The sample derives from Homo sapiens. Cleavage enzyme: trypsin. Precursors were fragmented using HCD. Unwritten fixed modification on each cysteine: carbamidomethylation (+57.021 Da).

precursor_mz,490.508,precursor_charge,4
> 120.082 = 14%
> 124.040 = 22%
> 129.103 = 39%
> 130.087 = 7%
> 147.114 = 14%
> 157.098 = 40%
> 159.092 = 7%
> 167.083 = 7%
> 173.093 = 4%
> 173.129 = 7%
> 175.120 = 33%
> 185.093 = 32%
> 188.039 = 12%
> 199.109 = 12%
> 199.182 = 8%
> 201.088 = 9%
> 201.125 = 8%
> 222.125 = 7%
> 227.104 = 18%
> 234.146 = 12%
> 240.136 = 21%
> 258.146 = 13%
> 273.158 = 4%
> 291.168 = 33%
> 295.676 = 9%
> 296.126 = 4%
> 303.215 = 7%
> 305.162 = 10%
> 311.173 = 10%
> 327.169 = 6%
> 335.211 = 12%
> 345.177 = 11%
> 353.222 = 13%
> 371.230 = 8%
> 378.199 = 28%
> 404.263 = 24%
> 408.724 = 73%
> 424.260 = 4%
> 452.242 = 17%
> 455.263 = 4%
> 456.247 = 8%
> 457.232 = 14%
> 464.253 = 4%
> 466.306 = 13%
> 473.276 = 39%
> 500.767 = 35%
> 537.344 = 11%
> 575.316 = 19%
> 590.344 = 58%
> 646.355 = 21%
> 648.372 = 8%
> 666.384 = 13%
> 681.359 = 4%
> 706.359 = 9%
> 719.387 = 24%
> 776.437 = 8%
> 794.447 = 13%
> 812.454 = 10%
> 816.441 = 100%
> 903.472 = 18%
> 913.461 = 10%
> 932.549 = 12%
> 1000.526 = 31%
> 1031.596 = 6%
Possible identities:
- EKLLAEAGM(ox)PSPEWTKR, probability 99%
Molecular formula: C86H139N23O27S
Theoretical neutral mass: 1957.9931 Da
Intensity explained: 62%
Bond coverage: 11 of 16
Protein match: Pseudouridylate synthase TRUB1 (TRUB1, Q8WWH5)
Fragment annotation: 816.441 is y_6 | 408.724 is y_6++ | 590.344 is y_4 | 157.098 is int. PS-CO | 500.767 is y_8++ | 175.120 is y_1 | 185.093 is int. PS | 1000.526 is y_8 | 404.263 is y_3 | 719.387 is y_5 | 240.136 is b_2-H2O | 227.104 is int. PE | 903.472 is y_7 | 452.242 is y_7++ | 794.447 is b_8-H2O | 466.306 is b_4-H2O | 666.384 is b_6-H2O | 258.146 is b_2 | 353.222 is b_3-H2O | 199.109 is int. PE-CO | 234.146 is b_4-NH3++ | 537.344 is b_5-H2O | 812.454 is b_8 | 201.088 is int. AE | 295.676 is y_4++ | 371.230 is b_3 | 303.215 is y_2 | 167.083 is int. PS-H2O | 159.092 is imm. W | 173.093 is int. AE-CO